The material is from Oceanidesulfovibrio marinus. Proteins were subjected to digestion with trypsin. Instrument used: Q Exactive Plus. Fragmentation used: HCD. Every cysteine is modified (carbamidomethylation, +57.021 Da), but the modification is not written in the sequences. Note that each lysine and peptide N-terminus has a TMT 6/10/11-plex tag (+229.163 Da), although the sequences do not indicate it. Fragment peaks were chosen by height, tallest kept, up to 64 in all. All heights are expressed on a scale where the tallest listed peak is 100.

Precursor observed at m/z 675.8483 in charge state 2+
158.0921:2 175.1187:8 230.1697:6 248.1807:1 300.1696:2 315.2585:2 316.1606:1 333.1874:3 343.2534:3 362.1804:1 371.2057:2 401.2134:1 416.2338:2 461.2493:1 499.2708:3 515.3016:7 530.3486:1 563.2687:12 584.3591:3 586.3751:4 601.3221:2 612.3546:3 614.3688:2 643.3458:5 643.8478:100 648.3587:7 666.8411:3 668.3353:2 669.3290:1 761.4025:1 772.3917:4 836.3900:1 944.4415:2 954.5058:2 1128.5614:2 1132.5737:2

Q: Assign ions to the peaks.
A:
y1 +R: 175.1187
y3 +SA: 333.1874
y7: 836.3900
b1 +L: 343.2534
b3 +GD: 515.3016
b4 +V: 614.3688
b5 +M[Oxidation]: 761.4025
y1-NH3: 158.0921
y3-NH3: 316.1606
y7-CH4SO: 772.3917
y9-CH4SO: 944.4415
b7-CH4SO: 954.5058
a1: 315.2585
a4: 586.3751
p-CH4SO 2+: 643.8478
p-H2O 2+: 666.8411
tag ion: 230.1697

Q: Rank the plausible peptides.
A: LGDVM[Oxidation]QESAR, confident